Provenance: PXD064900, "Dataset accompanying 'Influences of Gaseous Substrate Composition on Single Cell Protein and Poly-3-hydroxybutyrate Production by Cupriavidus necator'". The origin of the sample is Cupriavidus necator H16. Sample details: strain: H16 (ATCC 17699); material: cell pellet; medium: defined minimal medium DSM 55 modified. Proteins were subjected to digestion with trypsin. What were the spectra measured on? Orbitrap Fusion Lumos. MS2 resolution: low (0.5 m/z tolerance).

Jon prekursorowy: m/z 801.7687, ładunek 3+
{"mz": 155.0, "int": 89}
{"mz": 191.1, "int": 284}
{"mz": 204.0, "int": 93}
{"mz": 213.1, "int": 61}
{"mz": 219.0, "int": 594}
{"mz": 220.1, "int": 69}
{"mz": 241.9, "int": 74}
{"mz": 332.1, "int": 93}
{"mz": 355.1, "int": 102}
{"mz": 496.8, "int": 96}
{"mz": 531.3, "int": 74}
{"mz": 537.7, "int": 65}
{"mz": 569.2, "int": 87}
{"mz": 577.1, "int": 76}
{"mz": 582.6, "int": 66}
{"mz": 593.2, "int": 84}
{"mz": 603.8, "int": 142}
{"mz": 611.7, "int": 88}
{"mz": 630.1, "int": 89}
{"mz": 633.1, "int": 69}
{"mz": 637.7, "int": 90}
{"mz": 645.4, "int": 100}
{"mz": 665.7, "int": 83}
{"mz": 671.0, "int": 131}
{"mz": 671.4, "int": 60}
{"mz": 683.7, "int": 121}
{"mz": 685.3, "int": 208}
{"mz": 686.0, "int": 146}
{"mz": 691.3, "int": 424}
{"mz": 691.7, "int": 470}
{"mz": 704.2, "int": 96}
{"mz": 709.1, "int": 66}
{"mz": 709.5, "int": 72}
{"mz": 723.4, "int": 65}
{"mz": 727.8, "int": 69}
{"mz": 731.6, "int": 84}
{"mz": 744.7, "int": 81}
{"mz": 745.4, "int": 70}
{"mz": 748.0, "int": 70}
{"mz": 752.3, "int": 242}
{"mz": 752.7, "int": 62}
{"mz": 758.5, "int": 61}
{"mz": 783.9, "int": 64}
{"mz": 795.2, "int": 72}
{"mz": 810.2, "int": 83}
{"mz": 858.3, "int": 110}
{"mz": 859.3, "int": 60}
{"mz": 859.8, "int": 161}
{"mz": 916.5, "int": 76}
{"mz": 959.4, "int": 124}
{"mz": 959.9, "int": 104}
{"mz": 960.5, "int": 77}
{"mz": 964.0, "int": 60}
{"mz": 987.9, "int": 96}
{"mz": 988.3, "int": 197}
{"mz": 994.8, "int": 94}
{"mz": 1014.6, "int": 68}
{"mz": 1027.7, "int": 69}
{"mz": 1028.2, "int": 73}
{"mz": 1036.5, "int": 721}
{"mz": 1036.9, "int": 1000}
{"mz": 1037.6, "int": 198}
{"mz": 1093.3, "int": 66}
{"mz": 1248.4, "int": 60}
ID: AFLPGSLVDVRPIKDTTPYEGK
Confidence: very strong, 99%
Other contenders: none
Mods: none
Elemental formula: C110H175N27O33
Calculated mass: 2402.2846 Da
Precursor error: -0.1 ppm
Explained intensity: 43%
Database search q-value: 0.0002
Source protein: 30S ribosomal protein S1 (rpsA, Q0KDH6)
Protein positions: 134-155
Species: Cupriavidus necator
Residues whose order the peaks leave open: A1-F2, S6-L7, V10-R11, P12-I13, K14-D15, P18-E20, G21-K22
Peaks accounted for:
{"mz": 155.0, "int": 89} ?
{"mz": 191.1, "int": 284} a2
{"mz": 204.0, "int": 93} y2
{"mz": 213.1, "int": 61} ?
{"mz": 219.0, "int": 594} b2
{"mz": 220.1, "int": 69} ?
{"mz": 241.9, "int": 74} ?
{"mz": 332.1, "int": 93} b3
{"mz": 355.1, "int": 102} ?
{"mz": 496.8, "int": 96} ?
{"mz": 531.3, "int": 74} ?
{"mz": 537.7, "int": 65} ?
{"mz": 569.2, "int": 87} b11-H2O++
{"mz": 577.1, "int": 76} ?
{"mz": 582.6, "int": 66} ?
{"mz": 593.2, "int": 84} y5
{"mz": 603.8, "int": 142} ?
{"mz": 611.7, "int": 88} ?
{"mz": 630.1, "int": 89} ?
{"mz": 633.1, "int": 69} ?
{"mz": 637.7, "int": 90} ?
{"mz": 645.4, "int": 100} ?
{"mz": 665.7, "int": 83} ?
{"mz": 671.0, "int": 131} ?
{"mz": 671.4, "int": 60} ?
{"mz": 683.7, "int": 121} b13++
{"mz": 685.3, "int": 208} ?
{"mz": 686.0, "int": 146} ?
{"mz": 691.3, "int": 424} ?
{"mz": 691.7, "int": 470} y19+++
{"mz": 704.2, "int": 96} ?
{"mz": 709.1, "int": 66} ?
{"mz": 709.5, "int": 72} ?
{"mz": 723.4, "int": 65} ?
{"mz": 727.8, "int": 69} ?
{"mz": 731.6, "int": 84} ?
{"mz": 744.7, "int": 81} ?
{"mz": 745.4, "int": 70} ?
{"mz": 748.0, "int": 70} ?
{"mz": 752.3, "int": 242} y13++
{"mz": 752.7, "int": 62} ?
{"mz": 758.5, "int": 61} ?
{"mz": 783.9, "int": 64} ?
{"mz": 795.2, "int": 72} y7
{"mz": 810.2, "int": 83} y14++
{"mz": 858.3, "int": 110} ?
{"mz": 859.3, "int": 60} ?
{"mz": 859.8, "int": 161} y15++
{"mz": 916.5, "int": 76} ?
{"mz": 959.4, "int": 124} y17++
{"mz": 959.9, "int": 104} ?
{"mz": 960.5, "int": 77} ?
{"mz": 964.0, "int": 60} ?
{"mz": 987.9, "int": 96} ?
{"mz": 988.3, "int": 197} y18++
{"mz": 994.8, "int": 94} ?
{"mz": 1014.6, "int": 68} ?
{"mz": 1027.7, "int": 69} ?
{"mz": 1028.2, "int": 73} ?
{"mz": 1036.5, "int": 721} ?
{"mz": 1036.9, "int": 1000} y19++
{"mz": 1037.6, "int": 198} ?
{"mz": 1093.3, "int": 66} y20++
{"mz": 1248.4, "int": 60} y11